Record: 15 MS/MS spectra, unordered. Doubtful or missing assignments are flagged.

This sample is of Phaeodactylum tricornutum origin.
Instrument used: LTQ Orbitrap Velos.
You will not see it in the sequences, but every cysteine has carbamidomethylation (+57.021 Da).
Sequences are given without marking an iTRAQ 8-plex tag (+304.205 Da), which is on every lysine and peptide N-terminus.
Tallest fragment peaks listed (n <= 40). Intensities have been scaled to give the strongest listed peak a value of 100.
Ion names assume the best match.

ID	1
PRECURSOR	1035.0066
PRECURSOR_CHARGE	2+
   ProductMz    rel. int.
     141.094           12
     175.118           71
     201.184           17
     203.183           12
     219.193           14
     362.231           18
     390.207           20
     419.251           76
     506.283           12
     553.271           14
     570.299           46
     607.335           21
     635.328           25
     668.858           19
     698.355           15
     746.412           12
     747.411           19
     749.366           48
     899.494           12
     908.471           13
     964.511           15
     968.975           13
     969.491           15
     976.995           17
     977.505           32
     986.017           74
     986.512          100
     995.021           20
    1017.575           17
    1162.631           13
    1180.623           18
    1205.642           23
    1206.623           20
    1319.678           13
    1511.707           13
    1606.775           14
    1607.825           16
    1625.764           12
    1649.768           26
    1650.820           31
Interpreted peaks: precursor-H3PO4++ isotope = 986.512, b1 = 419.251, precursor-H3PO4++ = 986.017, y1 = 175.118, b4 = 749.366, y5-H3PO4 = 570.299, b3 = 635.328, a3 = 607.335, y3 = 390.207, y12-H3PO4++ = 668.858, y6-H3PO4 = 698.355, b2 = 506.283
Top hit: NSENPSLARQPT(ph)NTR (confidence 80%); alternatively NSENPSLARQPTNT(ph)R (confidence 10%); alternatively NSENPS(ph)LARQPTNTR (confidence 10%)
The peaks do not settle the modification site.
Observed mass: 2067.999 Da

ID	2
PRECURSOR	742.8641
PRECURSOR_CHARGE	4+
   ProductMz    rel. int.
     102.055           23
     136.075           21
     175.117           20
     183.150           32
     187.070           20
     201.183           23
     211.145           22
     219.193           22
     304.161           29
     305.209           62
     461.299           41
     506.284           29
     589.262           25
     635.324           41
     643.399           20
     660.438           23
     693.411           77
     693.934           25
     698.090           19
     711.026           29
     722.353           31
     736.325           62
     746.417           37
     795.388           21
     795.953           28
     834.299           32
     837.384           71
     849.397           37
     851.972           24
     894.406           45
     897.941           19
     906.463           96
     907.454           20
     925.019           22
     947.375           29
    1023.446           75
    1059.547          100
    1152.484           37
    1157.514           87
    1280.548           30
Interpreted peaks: nothing assigned
Top hit: no confident match
Observed mass: 2967.427 Da

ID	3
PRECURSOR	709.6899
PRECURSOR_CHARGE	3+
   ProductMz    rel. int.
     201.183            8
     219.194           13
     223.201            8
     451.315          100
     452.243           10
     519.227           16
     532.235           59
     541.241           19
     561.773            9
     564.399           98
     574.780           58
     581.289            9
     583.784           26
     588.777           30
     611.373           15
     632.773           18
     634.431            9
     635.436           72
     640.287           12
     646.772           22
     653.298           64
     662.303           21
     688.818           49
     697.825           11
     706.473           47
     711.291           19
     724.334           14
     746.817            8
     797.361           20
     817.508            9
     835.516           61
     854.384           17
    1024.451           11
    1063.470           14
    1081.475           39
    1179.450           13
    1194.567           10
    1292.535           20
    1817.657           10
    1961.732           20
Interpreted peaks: y1 = 451.315, y2 = 564.399, y3 = 635.436, y5 = 835.516, y4 = 706.473, b8-H3PO4 = 1081.475, b9 = 1292.535, b4 = 797.361, b5 = 854.384, b8 = 1179.450, b7-H3PO4 = 1024.451, b1 = 452.243, y5-H2O = 817.508, b2 = 581.289
Top hit: M(ox)ESEGT(ph)SGIEAALK (confidence 50%); alternatively M(ox)ESEGTS(ph)GIEAALK (confidence 45%)
The peaks do not settle the modification site.
Observed mass: 2126.048 Da

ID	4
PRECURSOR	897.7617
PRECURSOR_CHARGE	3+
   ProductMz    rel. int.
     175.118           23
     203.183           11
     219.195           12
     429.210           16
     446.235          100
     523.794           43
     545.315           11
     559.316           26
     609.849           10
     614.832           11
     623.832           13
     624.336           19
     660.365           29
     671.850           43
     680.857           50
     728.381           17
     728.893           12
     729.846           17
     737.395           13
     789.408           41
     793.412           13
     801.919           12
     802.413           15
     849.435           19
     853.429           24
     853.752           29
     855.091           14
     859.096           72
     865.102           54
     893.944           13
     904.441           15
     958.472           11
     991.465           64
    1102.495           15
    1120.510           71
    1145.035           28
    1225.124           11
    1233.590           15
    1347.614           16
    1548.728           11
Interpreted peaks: y4 = 446.235, y10 = 1120.510, y9 = 991.465, precursor-H3PO4+++ = 865.102, b10-H3PO4++ = 680.857, b7-H3PO4++ = 523.794, y7 = 789.408, y6 = 660.365, y5 = 559.316, y1 = 175.118, b9-H3PO4++ isotope = 624.336, b10++ = 729.846, y4-NH3 = 429.210, b12-H3PO4++ isotope = 802.413, y8 = 904.441, y10-H2O = 1102.495, y11 = 1233.590, b9-H3PO4++ = 623.832, b11-H3PO4++ = 737.395, b12-H3PO4++ = 801.919
Top hit: TLRQSSS(ph)AENLESDETIPSSR (confidence 50%); alternatively TLRQSS(ph)SAENLESDETIPSSR (confidence 25%); alternatively TLRQS(ph)SSAENLESDETIPSSR (confidence 15%); alternatively T(ph)LRQSSSAENLESDETIPSSR (confidence 10%)
The peaks do not settle the modification site.
Observed mass: 2690.263 Da

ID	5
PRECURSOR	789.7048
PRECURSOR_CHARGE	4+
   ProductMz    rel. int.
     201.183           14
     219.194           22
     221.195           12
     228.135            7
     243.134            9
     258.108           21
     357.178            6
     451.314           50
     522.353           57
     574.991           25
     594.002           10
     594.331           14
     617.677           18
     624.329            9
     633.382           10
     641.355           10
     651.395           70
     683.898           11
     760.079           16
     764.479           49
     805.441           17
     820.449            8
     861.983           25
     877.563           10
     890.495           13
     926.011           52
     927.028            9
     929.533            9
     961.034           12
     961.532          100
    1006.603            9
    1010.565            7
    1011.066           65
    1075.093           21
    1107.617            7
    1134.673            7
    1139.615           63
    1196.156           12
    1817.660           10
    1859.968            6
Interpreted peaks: b13++ = 961.532, y3 = 651.395, b14++ = 1011.066, b16++ = 1139.615, y2 = 522.353, b12++ = 926.011, y1 = 451.314, y4 = 764.479, b10++ = 861.983, b15++ = 1075.093, int(QE) = 258.108, b9++ = 805.441, b11++ = 890.495, b17++ = 1196.156, b7++ = 683.898, y3-H2O = 633.382, y5 = 877.563, y6 = 1006.603, b3 = 624.329, int(EL) = 243.134, b5 = 820.449, int(NI) = 228.135, int(ENI) = 357.178
Top hit: AM(ox)TPVNKENIGAAVQELLEAK with an M+1 precursor (confidence 98%)
Molecular formula: C117[13C]21H236N35[15N]3O42S
Monoisotopic mass: 3153.7836 Da
Matched intensity: 77%
Observed mass: 3154.790 Da (M+1 peak)

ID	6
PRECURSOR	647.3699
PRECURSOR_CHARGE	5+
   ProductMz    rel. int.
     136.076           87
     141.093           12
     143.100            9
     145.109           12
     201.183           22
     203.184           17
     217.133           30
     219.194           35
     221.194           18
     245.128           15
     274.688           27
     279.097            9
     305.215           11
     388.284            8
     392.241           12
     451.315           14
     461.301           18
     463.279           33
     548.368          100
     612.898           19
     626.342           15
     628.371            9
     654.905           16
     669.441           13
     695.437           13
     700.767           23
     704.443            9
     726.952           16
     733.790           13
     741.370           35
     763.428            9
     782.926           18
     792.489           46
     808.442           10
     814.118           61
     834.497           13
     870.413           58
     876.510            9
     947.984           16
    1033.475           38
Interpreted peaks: y2 = 548.368, imm. Y = 136.076, b13+++ = 814.118, b5 = 870.413, y4 = 792.489, b6 = 1033.475, b4 = 741.370, b2 = 463.279, int(PF-CO) = 217.133, y2++ = 274.688, y10+++ = 700.767, y5++ = 612.898, b8++ = 782.926, b11++ = 947.984, y7++ = 726.952, int(PF) = 245.128, b3 = 626.342, y1 = 451.315, y11+++ = 733.790, y9++ = 834.497, y6++ = 669.441, y3 = 695.437, b1 = 392.241, whole tag = 305.215, int(KTND) = 763.428, int(YD) = 279.097
Top hit: SAYDEYVKTNDIKPFPK with an M+1 precursor (confidence 95%)
Molecular formula: C121[13C]28H235N33[15N]4O41
Monoisotopic mass: 3230.8262 Da
Matched intensity: 79%
Observed mass: 3231.813 Da (M+1 peak)

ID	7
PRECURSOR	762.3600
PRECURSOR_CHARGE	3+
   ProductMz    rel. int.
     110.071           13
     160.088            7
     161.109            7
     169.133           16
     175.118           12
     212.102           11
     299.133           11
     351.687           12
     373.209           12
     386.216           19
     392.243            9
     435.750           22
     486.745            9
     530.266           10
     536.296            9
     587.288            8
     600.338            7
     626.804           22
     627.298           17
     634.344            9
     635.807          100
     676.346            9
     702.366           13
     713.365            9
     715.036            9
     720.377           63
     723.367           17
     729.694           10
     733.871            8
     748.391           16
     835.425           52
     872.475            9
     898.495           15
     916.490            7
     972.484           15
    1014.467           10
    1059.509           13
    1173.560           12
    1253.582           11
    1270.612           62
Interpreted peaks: nothing assigned
Top hit: unassigned
Observed mass: 2284.058 Da

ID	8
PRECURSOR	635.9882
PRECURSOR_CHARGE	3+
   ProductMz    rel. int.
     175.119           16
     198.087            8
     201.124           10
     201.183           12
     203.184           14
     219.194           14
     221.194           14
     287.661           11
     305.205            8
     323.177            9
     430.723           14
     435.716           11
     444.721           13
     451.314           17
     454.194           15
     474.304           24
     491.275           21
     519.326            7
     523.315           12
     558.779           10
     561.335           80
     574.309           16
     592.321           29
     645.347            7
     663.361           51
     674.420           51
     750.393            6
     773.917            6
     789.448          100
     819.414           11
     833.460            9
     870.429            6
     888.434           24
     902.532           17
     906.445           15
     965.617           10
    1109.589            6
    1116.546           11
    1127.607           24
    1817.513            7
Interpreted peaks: y7 = 789.448, y5 = 561.335, y6 = 674.420, b4 = 663.361, b3 = 592.321, y4 = 474.304, b2 = 491.275, y8 = 902.532, b3-H2O = 574.309, y1 = 175.119, b7-H3PO4 = 906.445, b6-H3PO4 = 819.414, int(SL) = 201.124, b4-H2O = 645.347, b5 = 750.393
Top hit: GETASS(ph)SLDLSSLVR (confidence 60%); alternatively GETASSS(ph)LDLSSLVR (confidence 35%)
The peaks do not settle the modification site.
Observed mass: 1904.943 Da

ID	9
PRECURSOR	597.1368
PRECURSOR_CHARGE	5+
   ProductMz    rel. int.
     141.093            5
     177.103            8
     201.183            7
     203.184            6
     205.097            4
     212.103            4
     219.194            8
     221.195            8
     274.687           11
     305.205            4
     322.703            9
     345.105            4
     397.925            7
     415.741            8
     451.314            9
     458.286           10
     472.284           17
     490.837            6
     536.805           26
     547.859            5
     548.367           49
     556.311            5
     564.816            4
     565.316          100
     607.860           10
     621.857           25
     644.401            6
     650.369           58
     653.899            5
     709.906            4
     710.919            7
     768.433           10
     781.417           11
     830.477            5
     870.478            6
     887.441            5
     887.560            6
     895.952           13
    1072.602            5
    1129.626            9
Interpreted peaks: b9++ = 565.316, b11++ = 650.369, y2 = 548.367, b8++ = 536.805, b10++ = 621.857, b7++ = 472.284, b15++ = 895.952, y2++ = 274.687, b13++ = 781.417, y8++ = 768.433, y1 = 451.314, b9 = 1129.626, int(GF-CO) = 177.103, b6++ = 415.741, y7++ = 710.919, y5+++ = 397.925, int(PNK) = 644.401, y10++ = 870.478, y3++ = 490.837, b6 = 830.477, b15-NH3++ = 887.441, y4++ = 547.859, b9-H2O++ = 556.311, y6++ = 653.899, b8 = 1072.602, int(PN) = 212.103, int(DND) = 345.105, int(GF) = 205.097
Top hit: RAPSGGIEGLGFDNDPNKPK (confidence 99%)
Molecular formula: C110[13C]21H213N36[15N]3O39
Monoisotopic mass: 2980.6498 Da
Error: -0.7 ppm
Matched intensity: 84%
Observed mass: 2980.648 Da

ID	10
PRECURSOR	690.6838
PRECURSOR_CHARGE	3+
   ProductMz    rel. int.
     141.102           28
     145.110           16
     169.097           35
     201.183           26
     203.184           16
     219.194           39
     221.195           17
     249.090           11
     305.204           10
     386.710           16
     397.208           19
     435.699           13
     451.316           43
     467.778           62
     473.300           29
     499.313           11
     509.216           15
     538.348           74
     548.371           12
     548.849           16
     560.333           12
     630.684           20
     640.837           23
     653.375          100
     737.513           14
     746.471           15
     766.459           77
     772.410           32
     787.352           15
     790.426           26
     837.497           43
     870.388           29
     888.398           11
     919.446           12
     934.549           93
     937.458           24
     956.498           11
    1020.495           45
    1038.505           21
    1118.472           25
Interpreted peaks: y3 = 653.375, y6 = 934.549, y4 = 766.459, y2 = 538.348, y6++ = 467.778, y5 = 837.497, y1 = 451.316, int(PA) = 169.097, b5-H2O = 870.388, b2-H3PO4 = 473.300, int(PA-CO) = 141.102, b5-H3PO4 = 790.426, b7-H2O = 1118.472, b6-H3PO4 = 937.458, b7-H3PO4 = 1038.505, int(PALD) = 397.208, b4 = 787.352, b3-H3PO4 = 560.333, int(TM(ox)) = 249.090, b5 = 888.398
Top hit: S(ph)VSETM(ox)TPALDSK (confidence 60%); alternatively SVS(ph)ETM(ox)TPALDSK (confidence 35%)
The peaks do not settle the modification site.
Observed mass: 2069.030 Da

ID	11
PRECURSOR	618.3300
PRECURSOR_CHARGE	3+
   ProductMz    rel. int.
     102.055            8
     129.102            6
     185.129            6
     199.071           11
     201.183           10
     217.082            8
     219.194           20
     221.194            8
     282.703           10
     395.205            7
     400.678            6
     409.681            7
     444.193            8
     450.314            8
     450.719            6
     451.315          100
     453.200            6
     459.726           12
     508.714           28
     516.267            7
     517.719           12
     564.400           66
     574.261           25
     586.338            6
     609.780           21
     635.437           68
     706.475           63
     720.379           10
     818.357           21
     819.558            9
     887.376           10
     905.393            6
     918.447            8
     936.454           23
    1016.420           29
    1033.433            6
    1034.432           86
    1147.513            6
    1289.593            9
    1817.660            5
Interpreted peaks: y1 = 451.315, b7 = 1034.432, y3 = 635.437, y2 = 564.400, y4 = 706.475, b7-H2O = 1016.420, b7-H3PO4 = 936.454, b5 = 818.357, int(SE-H2O) = 199.071, b5-H3PO4 = 720.379, y2++ = 282.703, b6-H2O = 887.376, b10 = 1289.593, y5 = 819.558, imm. E = 102.055, int(SE) = 217.082, b8 = 1147.513, b6 = 905.393, int(IA) = 185.129
Top hit: STS(ph)SASEIAALK (confidence 35%); alternatively S(ph)TSSASEIAALK (confidence 30%); alternatively ST(ph)SSASEIAALK (confidence 20%); alternatively STSS(ph)ASEIAALK (confidence 15%)
The peaks do not settle the modification site.
Observed mass: 1851.968 Da

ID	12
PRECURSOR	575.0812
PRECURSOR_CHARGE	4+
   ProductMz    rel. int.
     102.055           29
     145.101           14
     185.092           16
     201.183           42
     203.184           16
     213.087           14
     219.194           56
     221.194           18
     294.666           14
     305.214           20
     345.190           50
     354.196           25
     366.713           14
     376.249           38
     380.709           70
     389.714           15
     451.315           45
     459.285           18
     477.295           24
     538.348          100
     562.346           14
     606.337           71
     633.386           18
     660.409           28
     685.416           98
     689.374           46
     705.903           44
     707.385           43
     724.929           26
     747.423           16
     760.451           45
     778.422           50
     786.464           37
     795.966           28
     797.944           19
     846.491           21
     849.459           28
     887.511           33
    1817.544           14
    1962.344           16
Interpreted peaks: y2 = 538.348, y3 = 685.416, b3 = 606.337, b5 = 778.422, b4-H2O = 689.374, y8++ = 760.451, y1 = 451.315, b8++ = 705.903, b4 = 707.385, b1 = 376.249, y4 = 786.464, y5 = 887.511, imm. E = 102.055, y6++ = 660.409, y9++ = 795.966, b6 = 849.459, y7++ = 724.929, b2 = 477.295, y10++ = 846.491, whole tag = 305.214, b10-H2O++ = 797.944, int(AEK) = 633.386, b2-H2O = 459.285, b9-H2O++ = 747.423, int(EK) = 562.346
Top hit: ATETAAEKTTFSK (confidence 99%)
Molecular formula: C80[13C]21H169N24[15N]3O32
Monoisotopic mass: 2296.3043 Da
Error: -3.7 ppm
Matched intensity: 70%
Observed mass: 2296.296 Da

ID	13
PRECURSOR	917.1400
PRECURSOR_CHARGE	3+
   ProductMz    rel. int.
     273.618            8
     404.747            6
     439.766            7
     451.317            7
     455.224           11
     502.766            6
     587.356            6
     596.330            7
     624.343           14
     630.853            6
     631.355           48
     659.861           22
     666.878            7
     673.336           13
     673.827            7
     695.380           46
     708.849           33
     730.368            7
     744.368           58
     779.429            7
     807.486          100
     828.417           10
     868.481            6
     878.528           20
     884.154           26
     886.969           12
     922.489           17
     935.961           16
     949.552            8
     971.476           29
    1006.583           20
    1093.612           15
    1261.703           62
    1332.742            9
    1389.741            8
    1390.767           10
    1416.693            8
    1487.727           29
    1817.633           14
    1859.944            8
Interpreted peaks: nothing assigned
Top hit: unidentified
Observed mass: 2748.398 Da

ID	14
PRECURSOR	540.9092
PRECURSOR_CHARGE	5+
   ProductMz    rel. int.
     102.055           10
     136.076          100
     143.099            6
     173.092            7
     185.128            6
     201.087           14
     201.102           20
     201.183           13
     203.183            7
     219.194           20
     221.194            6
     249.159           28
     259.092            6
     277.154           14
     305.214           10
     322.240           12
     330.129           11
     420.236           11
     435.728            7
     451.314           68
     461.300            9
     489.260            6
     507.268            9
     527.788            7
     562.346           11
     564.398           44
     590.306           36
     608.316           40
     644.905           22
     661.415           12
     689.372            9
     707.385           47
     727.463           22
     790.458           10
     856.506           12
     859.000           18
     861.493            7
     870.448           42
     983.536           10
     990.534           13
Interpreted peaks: imm. Y = 136.076, y1 = 451.314, b4 = 707.385, y2 = 564.398, b5 = 870.448, b3 = 608.316, b3-H2O = 590.306, int(YI-CO) = 249.159, y3 = 727.463, y5++ = 644.905, y9++ = 859.000, int(YI) = 277.154, int(AE) = 201.087, y4 = 856.506, int(EVK) = 661.415, int(AEE) = 330.129, int(KE) = 562.346, b1 = 420.236, int(EEVK) = 790.458, imm. E = 102.055, b6 = 983.536, whole tag = 305.214, b4-H2O = 689.372, b2 = 507.268, int(AE-CO) = 173.092, int(IA) = 185.128, b2-H2O = 489.260, int(EE) = 259.092
Top hit: DSTVYIAEEVKEYLK with an M+1 precursor (confidence 99%)
Molecular formula: C102[13C]21H199N26[15N]3O37
Monoisotopic mass: 2698.5197 Da
Matched intensity: 83%
Observed mass: 2699.510 Da (M+1 peak)

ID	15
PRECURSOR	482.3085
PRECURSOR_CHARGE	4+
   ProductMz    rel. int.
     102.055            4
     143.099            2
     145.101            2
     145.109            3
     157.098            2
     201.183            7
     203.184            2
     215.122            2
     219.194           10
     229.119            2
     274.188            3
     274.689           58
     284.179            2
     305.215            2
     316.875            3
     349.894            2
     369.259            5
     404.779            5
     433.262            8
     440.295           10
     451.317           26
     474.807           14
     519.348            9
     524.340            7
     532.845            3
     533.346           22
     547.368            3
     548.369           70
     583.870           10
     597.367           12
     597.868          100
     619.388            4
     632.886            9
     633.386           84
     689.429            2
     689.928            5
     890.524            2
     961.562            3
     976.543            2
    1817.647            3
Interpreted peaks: b6++ = 597.868, b7++ = 633.386, y2 = 548.369, y2++ = 274.689, y1 = 451.317, b5++ = 533.346, b4-H2O++ = 474.807, b3++ = 440.295, b8++ = 689.928, b1++ = 369.259, b2++ = 404.779, imm. E = 102.055, int(VE) = 229.119, whole tag = 305.215
Top hit: KAASVEALPK (confidence 99%)
Molecular formula: C66[13C]21H152N21[15N]3O23
Monoisotopic mass: 1925.2078 Da
Error: -1.5 ppm
Matched intensity: 78%
Observed mass: 1925.205 Da